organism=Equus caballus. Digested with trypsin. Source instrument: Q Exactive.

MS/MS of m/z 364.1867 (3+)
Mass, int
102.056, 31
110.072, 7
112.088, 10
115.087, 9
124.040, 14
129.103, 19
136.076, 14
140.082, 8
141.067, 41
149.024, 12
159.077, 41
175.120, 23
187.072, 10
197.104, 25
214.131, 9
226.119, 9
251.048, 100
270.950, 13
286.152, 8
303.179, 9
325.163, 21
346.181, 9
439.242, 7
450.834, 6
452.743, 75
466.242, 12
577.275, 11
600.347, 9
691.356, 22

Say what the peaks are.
{"175.120": "y1 +R", "303.179": "y2 +Q", "466.242": "y3 +Y", "691.356": "y5 +PQ", "346.181": "y5(2+)", "452.743": "y7(2+) +GR", "187.072": "b2 +GE", "286.152": "y2-NH3", "577.275": "y4-NH3", "159.077": "a2", "214.131": "int(GR)", "226.119": "int(PQ)", "439.242": "int(GRPQ)", "102.056": "immonium E", "112.088": "immonium R-NH3", "136.076": "immonium Y"}

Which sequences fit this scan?
GEGRPQYQR
Assignment confidence: confident, 99%